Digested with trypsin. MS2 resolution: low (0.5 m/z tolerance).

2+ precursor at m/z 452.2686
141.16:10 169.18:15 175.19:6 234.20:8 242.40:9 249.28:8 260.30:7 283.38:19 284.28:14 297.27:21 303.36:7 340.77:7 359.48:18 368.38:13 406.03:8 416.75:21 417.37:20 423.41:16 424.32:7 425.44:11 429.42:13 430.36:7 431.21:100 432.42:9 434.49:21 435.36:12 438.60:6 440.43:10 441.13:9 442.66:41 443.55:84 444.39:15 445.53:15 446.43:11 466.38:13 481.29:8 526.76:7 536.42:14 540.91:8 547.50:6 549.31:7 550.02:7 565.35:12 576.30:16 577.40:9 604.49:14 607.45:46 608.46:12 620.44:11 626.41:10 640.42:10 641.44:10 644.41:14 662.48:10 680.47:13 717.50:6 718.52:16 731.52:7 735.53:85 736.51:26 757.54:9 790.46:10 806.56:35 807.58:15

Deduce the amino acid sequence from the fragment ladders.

Charge 2+ and m/z 452.2686 put the neutral mass of the precursor at 902.523 Da.

y series, reading in from the C-terminus, initial value water plus a proton (19.018):
y2 260.30: +241.28 = a gap that may be K/Q + L/I (this step gives no order)
y3 423.41: +163.11 = Y
y4 536.42: +113.01 = L/I
y5 607.45: +71.03 = A
y6 735.53: +128.08 = K/Q
y7 806.56: +71.03 = A
Last y -> MH+ (whole peptide): 96.97 = P

b series, read from the N-terminus, beginning at a proton (1.007):
b2 169.18: +168.17 = a gap that may be A + P (this step gives no order)
b3 297.27: +128.09 = K/Q
b5 481.29: +184.02 = a gap that may be A + L/I, or P + S (this step gives no order)
b6 644.41: +163.12 = Y
b7 757.54: +113.13 = L/I
Gap between the last b ion and the whole peptide (MH+, less water): 127.98 = K/Q

The matched sequence, PAQALYLK, has a theoretical mass of 902.523 Da. The steps do not tell L from I or K from Q, so the letters chosen there are not shown by the ladders.

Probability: 0.99
Ion assignments: {"y6": 735.53, "precursor-H2O²⁺": 443.55, "y5": 607.45, "y7": 806.56, "y6 iso1": 736.51, "b3": 297.27, "y3": 423.41, "y6-NH3": 718.52, "b2": 169.18, "y7 iso1": 807.58, "b6": 644.41, "y4": 536.42, "y6²⁺ or b4": 368.38, "y5 iso1": 608.46, "b6-H2O": 626.41, "a2": 141.16, "b7": 757.54, "b5": 481.29, "y2": 260.30, "y6-H2O": 717.50}